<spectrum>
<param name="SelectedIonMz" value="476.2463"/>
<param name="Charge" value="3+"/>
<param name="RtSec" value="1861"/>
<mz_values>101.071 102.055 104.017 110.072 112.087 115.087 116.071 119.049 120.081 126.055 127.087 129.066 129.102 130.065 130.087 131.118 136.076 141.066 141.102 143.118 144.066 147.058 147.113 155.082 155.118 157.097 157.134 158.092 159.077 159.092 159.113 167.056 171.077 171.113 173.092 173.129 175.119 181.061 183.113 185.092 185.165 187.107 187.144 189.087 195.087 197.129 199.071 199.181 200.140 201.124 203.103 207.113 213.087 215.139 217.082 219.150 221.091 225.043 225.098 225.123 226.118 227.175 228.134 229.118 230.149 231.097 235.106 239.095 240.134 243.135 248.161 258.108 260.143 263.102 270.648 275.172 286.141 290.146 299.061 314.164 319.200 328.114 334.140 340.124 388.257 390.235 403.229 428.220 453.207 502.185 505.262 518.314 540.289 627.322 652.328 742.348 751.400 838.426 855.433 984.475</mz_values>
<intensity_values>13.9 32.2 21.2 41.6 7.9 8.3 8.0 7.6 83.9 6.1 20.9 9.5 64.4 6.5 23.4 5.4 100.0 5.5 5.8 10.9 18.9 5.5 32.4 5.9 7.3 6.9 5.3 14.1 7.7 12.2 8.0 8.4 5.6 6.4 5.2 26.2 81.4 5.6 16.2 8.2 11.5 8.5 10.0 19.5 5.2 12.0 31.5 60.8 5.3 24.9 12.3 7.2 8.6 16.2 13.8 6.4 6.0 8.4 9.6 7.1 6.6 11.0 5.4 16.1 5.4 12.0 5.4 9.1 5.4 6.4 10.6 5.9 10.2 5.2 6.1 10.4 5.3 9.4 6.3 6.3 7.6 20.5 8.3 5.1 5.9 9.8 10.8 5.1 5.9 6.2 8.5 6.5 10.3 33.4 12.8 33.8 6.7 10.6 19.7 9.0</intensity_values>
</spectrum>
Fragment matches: 102.055 imm. E; 110.072 imm. H; 112.087 imm. R-NH3; 158.092 y1-NH3; 175.119 y1; 199.181 a2; 227.175 b2; 270.648 y4^2; 290.146 y2; 314.164 y5^2; 340.124 int(DSH); 403.229 y3; 428.220 y7^2; 453.207 int(IDSH); 540.289 y4; 627.322 y5; 742.348 y6; 855.433 y7; 984.475 y8
Candidate peptides: {"LLDTEIDSHIDR": "99%"}
Modifications: none; Elemental formula: C60H99N17O23; Calculated monoisotopic mass: 1425.7100 Da; Backbone bonds with an ion: 9 of 11
Probable second peptide in the scan: LSVFDAATK, charge 2, m/z 476.26; its peaks: 147.113 y1; 201.124 b2; 248.161 y2; 319.200 y3; 390.235 y4; 505.262 y5; 652.328 y6; 751.400 y7; 838.426 y8

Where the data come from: The protein sample was treated with trypsin for digestion. How were the ions fragmented? By HCD.